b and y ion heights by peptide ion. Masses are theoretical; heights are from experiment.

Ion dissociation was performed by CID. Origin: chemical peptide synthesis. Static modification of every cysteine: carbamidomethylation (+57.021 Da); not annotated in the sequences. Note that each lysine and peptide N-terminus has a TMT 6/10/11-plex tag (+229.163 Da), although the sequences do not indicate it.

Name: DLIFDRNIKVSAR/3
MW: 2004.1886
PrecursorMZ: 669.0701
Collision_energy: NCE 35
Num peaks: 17
345.197 562 b1
458.281 125 b2
495.285 125 b6^2+
508.824 250 y7^2+
552.306 125 b7^2+
571.365 250 b3
586.875 999 y8^2+
644.388 125 y9^2+
718.434 125 b4
774.465 125 y11^2+
787.477 62 b9^2+
831.007 624 y12^2+
833.461 749 b5
880.527 187 b11^2+
902.598 125 y6
916.046 375 b12^2+
1016.641 125 y7

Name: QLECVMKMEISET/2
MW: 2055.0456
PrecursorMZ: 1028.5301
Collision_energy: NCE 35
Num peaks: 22
358.229 80 b1
471.313 50 b2
599.306 10 y8^2+
600.355 110 b3
674.380 210 b7^2+
739.900 190 b8^2+
760.386 80 b4
793.377 10 y11^2+
804.422 999 b9^2+
859.455 80 b5
860.964 709 b10^2+
904.480 320 b11^2+
969.001 719 b12^2+
990.495 90 b6
1066.565 60 y7
1197.606 90 y8
1296.674 30 y9
1347.753 40 b7
1456.705 70 y10
1478.793 20 b8
1585.747 50 y11
1698.831 50 y12

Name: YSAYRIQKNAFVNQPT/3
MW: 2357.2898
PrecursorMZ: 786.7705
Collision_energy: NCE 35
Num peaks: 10
624.351 40 y9^2+
705.357 759 y6
734.937 40 b8^2+
791.959 40 b9^2+
827.477 120 b10^2+
901.012 300 b11^2+
950.546 260 b12^2+
983.551 80 b6
1007.567 599 b13^2+
1071.597 999 b14^2+

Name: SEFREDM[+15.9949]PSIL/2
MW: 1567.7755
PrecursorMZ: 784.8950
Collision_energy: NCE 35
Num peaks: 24
245.186 30 y2
317.202 30 b1
332.218 10 y3
429.271 100 y4
439.732 40 b5^2+
446.245 170 b2
488.742 20 y8^2+
497.246 859 b6^2+
562.276 50 y9^2+
570.763 240 b7^2+
576.306 280 y5
593.313 30 b3
619.290 40 b8^2+
626.798 20 y10^2+
662.806 440 b9^2+
691.333 20 y6
719.348 839 b10^2+
749.414 50 b4
878.457 50 b5
976.477 50 y8
993.484 999 b6
1123.545 180 y9
1140.519 100 b7
1252.588 30 y10

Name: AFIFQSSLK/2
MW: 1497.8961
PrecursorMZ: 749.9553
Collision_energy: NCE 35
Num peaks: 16
301.207 260 b1
376.276 280 y1
448.276 609 b2
489.360 150 y2
561.360 559 b3
576.392 220 y3
663.424 509 y4
708.428 330 b4
791.482 290 y5
836.487 340 b5
923.519 160 b6
938.551 999 y6
1010.551 140 b7
1051.635 370 y7
1123.635 110 b8
1198.703 370 y8

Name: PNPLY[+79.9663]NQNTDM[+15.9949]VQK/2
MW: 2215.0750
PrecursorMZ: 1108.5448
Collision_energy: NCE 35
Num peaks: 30
376.276 589 y1
441.266 470 b2
504.334 120 y2
538.319 10 b3
540.781 10 y7^2+
603.403 130 y3
651.403 200 b4
750.438 729 y4
783.347 20 y10^2+
839.889 40 y11^2+
865.465 130 y5
888.415 50 y12^2+
894.432 509 b5
945.437 60 y13^2+
966.513 240 y6
1008.475 390 b6
1080.556 519 y7
1136.534 160 b7
1208.614 40 y8
1250.577 90 b8
1322.657 270 y9
1351.625 100 b9
1466.651 999 b10
1565.687 60 y10
1613.687 120 b11
1678.771 70 y11
1712.755 250 b12
1775.824 300 y12
1840.814 180 b13
1889.867 20 y13

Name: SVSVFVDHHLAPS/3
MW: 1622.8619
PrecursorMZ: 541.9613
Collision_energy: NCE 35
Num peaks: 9
203.103 100 y2
274.140 10 y3
524.283 20 y5
602.371 10 b4
619.330 60 b9^2+
675.872 150 b10^2+
711.391 999 b11^2+
749.440 10 b5
963.535 10 b7

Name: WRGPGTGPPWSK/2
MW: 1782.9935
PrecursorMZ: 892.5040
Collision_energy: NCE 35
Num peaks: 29
376.276 393 y1
416.250 262 b1
463.308 442 y2
519.788 49 b8^2+
529.795 115 y8^2+
568.314 33 b9^2+
572.351 639 b2
606.832 33 y10^2+
629.372 213 b3
649.387 164 y3
661.354 131 b10^2+
684.883 229 y11^2+
704.870 229 b11^2+
726.425 16 b4
746.440 311 y4
783.446 131 b5
843.493 934 y5
884.494 786 b6
900.514 442 y6
941.515 508 b7
1001.562 197 y7
1038.568 65 b8
1058.583 98 y8
1135.621 49 b9
1155.636 410 y9
1212.657 999 y10
1321.700 295 b10
1368.759 213 y11
1408.732 377 b11

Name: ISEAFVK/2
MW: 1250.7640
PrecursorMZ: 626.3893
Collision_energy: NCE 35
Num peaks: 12
343.254 290 b1
376.276 509 y1
411.750 20 y5^2+
430.286 140 b2
475.344 280 y2
559.329 569 b3
630.366 140 b4
693.450 539 y4
777.434 390 b5
822.492 190 y5
876.503 350 b6
909.524 999 y6